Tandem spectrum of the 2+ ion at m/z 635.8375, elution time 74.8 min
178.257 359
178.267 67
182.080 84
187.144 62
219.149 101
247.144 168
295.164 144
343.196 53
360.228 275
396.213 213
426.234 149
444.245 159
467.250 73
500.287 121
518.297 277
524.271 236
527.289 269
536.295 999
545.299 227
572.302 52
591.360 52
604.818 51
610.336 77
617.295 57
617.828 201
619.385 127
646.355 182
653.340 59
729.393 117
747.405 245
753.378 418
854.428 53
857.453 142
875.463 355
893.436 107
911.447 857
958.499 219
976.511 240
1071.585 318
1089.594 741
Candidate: VFIGTGATGATLY [99%]
Modified residues: none; Molecular formula: C59H91N13O18; Calculated monoisotopic mass: 1269.6605 Da; Error: -0.0 ppm; Explained intensity: 66%; From protein: Cytochrome c oxidase subunit NDUFA4 (NDUFA4, O00483); Protein positions: 20-32; Species: Homo sapiens; Measured neutral mass: 1269.660 Da; Order not fixed by the main ion series: V1-F2, G6-A7
Matched peaks:
178.257 359 unassigned
178.267 67 unassigned
182.080 84 y1
187.144 62 unassigned
219.149 101 a2
247.144 168 b2
295.164 144 y2
343.196 53 GATL internal
360.228 275 b3
396.213 213 y3
426.234 149 unassigned
444.245 159 unassigned
467.250 73 y4
500.287 121 b5-H2O
518.297 277 b5
524.271 236 y5
527.289 269 unassigned
536.295 999 unassigned
545.299 227 unassigned
572.302 52 unassigned
591.360 52 unassigned
604.818 51 unassigned
610.336 77 unassigned
617.295 57 unassigned
617.828 201 unassigned
619.385 127 unassigned
646.355 182 b7
653.340 59 unassigned
729.393 117 b8-H2O
747.405 245 b8
753.378 418 y8
854.428 53 y9
857.453 142 b10-H2O
875.463 355 b10
893.436 107 y10-H2O
911.447 857 y10
958.499 219 b11-H2O
976.511 240 b11
1071.585 318 b12-H2O
1089.594 741 b12

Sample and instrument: Sample: Homo sapiens. Experimental condition: material: brain tumor tissue; clinical group: medulloblastoma; extract: HLA class I immunoprecipitation (W6/32). Sample preparation did not include digestion with a protease. The instrument in this experiment was Orbitrap Fusion Lumos; ions were fragmented by CID.